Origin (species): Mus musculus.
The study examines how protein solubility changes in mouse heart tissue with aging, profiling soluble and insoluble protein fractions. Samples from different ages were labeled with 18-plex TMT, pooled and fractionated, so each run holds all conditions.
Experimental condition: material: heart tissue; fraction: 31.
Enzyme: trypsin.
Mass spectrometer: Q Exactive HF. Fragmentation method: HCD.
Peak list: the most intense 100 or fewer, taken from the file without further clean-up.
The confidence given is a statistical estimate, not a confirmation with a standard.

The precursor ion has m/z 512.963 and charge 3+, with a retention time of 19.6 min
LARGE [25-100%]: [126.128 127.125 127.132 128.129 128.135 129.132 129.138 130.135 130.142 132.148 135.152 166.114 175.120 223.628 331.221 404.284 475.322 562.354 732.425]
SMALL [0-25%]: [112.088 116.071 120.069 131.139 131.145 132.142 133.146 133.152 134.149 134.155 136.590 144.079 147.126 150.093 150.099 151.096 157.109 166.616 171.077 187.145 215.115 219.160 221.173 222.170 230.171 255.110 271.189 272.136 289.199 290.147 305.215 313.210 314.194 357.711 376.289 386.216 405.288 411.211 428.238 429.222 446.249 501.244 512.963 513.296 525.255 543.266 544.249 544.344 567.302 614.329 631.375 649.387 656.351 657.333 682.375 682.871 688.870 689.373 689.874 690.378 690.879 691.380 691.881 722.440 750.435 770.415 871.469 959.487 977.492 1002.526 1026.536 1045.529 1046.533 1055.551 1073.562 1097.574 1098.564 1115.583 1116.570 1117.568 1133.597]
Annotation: 175.120 = y1+; 331.221 = y2+; 166.114 = y2++; 446.249 = y3+; 223.628 = y3++; 1133.597 = y10+; 567.302 = y10++; 404.284 = b1+; 475.322 = b2+; 562.354 = b3+; 649.387 = b4+; 750.435 = b5+; 157.109 = y1-H2O+; 313.210 = y2-H2O+; 314.194 = y2-NH3+; 428.238 = y3-H2O+; 429.222 = y3-NH3+; 215.115 = y3-NH3++; 543.266 = y4-H2O+; 544.249 = y4-NH3+; 272.136 = y4-H2O++; 656.351 = y5-H2O+; 657.333 = y5-NH3+; 770.415 = y6-NH3+; 871.469 = y7-NH3+; 1045.529 = y9-NH3+; 1115.583 = y10-H2O+; 1116.570 = y10-NH3+; 544.344 = b3-H2O+; 631.375 = b4-H2O+; 732.425 = b5-H2O+; 376.289 = a1+; 722.440 = a5+; 512.963 = p+++; 112.088 = immonium R-NH3; 305.215 = whole tag; 126.128 = reporter; 127.125 = reporter; 127.132 = reporter; 128.129 = reporter; 128.135 = reporter; 129.132 = reporter; 129.138 = reporter; 130.135 = reporter; 130.142 = reporter; 131.139 = reporter; 131.145 = reporter; 132.142 = reporter; 132.148 = reporter; 133.146 = reporter; 133.152 = reporter; 134.149 = reporter; 134.155 = reporter; 135.152 = reporter; 166.616 = y2++ isotope; 405.288 = b1+ isotope; 513.296 = p+++ isotope; 1046.533 = y9-NH3+ isotope; 1117.568 = y10-NH3+ isotope
Proposed peptide: (tmtpro)-VASSTLLDDRR [secure]
Modifications: a TMTpro tag on the N-terminus
Calculated monoisotopic mass: 1535.8592 Da
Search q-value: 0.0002
Stretches of unproven order: L6-D8